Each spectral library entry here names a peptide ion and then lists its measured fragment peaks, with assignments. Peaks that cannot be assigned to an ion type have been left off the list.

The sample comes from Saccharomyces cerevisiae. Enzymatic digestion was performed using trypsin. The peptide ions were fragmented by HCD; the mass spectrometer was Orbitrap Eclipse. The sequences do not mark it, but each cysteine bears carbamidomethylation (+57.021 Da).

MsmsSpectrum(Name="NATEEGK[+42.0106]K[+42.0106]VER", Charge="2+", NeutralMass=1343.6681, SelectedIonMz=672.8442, peakList=[(1230.631,5,"y10"),(1159.597,77,"y9"),(1141.582,5,"y9-H2O"),(1058.549,89,"y8"),(1040.538,14,"y8-H2O"),(929.506,97,"y7"),(911.494,13,"y7-H2O"),(800.464,100,"y6"),(743.443,15,"y5"),(573.337,36,"y4"),(571.298,8,"y9-H2O++"),(403.231,25,"y3"),(398.241,6,"int(GK[+42.0106]K[+42.0106])"),(398.168,9,"b4-H2O"),(360.141,6,"int(TEE)"),(342.130,5,"int(TEE-H2O)"),(304.163,26,"y2"),(287.136,14,"b3"),(270.109,7,"b3-NH3"),(269.125,23,"b3-H2O"),(231.098,17,"int(TE)"),(213.088,7,"int(TE-H2O)"),(203.103,14,"int(TE-CO)"),(186.088,34,"b2"),(175.119,30,"y1"),(169.061,6,"b2-NH3"),(158.093,40,"a2"),(126.091,32,"immonium K(ac)-NH3")])
Estimated confidence: very likely, 90%

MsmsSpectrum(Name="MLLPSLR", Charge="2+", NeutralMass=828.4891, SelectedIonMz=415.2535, peakList=[(698.456,14,"y6"),(585.374,51,"y5"),(472.289,100,"y4"),(375.236,10,"y3"),(245.133,31,"b2"),(236.648,21,"y4++"),(217.138,87,"a2"),(175.120,39,"y1"),(158.093,7,"y1-NH3"),(104.053,10,"immonium M")])
Estimated confidence: near certain, 98%

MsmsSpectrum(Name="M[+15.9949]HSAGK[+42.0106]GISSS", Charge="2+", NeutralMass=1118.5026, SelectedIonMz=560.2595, peakList=[(909.421,10,"b9-H2O"),(863.438,6,"b9-CH4SO"),(840.404,32,"b8"),(812.410,14,"a8"),(776.405,16,"b8-CH4SO"),(727.320,100,"b7"),(670.299,52,"b6"),(663.323,14,"b7-CH4SO"),(606.301,11,"b6-CH4SO"),(500.194,8,"b5"),(464.222,9,"b9++"),(455.217,10,"b9-H2O++"),(443.172,8,"b4"),(372.134,10,"b3"),(364.164,35,"b7++"),(355.160,6,"b7-H2O++"),(335.653,14,"b6++"),(285.103,21,"b2"),(280.115,15,"y3"),(262.104,10,"y3-H2O"),(258.146,10,"int(GIS)"),(240.135,9,"int(GIS-H2O)"),(221.104,8,"b2-CH4SO"),(193.082,37,"y2"),(175.072,54,"y2-H2O"),(143.118,20,"immonium K(ac)"),(129.066,8,"int(AG)"),(126.091,49,"immonium K(ac)-NH3"),(110.071,10,"immonium H"),(106.050,9,"y1")])
Estimated confidence: near certain, 98%